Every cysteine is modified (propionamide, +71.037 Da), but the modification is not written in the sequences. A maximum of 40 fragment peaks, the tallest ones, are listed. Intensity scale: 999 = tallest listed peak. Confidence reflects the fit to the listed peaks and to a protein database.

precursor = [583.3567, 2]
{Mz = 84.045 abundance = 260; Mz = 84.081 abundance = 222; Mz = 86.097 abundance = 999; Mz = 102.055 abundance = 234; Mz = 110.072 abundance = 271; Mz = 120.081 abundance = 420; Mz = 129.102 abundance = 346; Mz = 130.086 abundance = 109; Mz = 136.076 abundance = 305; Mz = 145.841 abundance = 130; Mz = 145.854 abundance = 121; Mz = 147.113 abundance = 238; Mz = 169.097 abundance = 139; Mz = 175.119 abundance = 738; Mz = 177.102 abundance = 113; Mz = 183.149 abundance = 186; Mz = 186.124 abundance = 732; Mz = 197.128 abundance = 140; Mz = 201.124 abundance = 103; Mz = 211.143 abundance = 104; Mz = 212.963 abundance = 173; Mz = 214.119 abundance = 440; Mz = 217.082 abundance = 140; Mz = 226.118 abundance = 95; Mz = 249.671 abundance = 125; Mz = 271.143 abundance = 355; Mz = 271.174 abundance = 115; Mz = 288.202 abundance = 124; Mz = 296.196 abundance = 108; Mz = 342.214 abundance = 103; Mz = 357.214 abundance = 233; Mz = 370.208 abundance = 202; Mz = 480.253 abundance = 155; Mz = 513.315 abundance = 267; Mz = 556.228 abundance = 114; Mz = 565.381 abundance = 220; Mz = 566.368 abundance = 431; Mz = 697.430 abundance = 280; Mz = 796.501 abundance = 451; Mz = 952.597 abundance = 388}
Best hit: NVGVVLAPLQR (99%)
Molecular formula: C52H92N16O14 | Intensity explained: 54% | Backbone bonds with an ion: 6 of 10 | Source protein: Nicotinamide/nicotinic acid mononucleotide adenylyltransferase 1 (NMNAT1, Q0VD50) | Position in protein: 264-274 | Protein's organism: Bos taurus | Precursor neutral mass: 1164.699 Da | Stretches of unproven order: N1-V2, L6-A7, P8-Q10
Marked peaks: y1+ = 175.119 | y4+ = 513.315 | y6+ = 697.430 | y7+ = 796.501 | y9+ = 952.597 | b2+ = 214.119 | b3+ = 271.143 | b4+ = 370.208 | a2+ = 186.124 | a4+ = 342.214 | internal AP = 169.097 | internal PL-CO = 183.149 | internal PL = 211.143 | imm(Q-NH3) = 84.045 | imm(L/I) = 86.097

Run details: In terms of species, the sample is from Bos taurus. Experimental condition: strain: German Holstein; material: kidney cortex and medulla; medium: total mixed ration, 15% crude protein. The enzyme used for digestion was trypsin. Spectrometer: Q Exactive HF.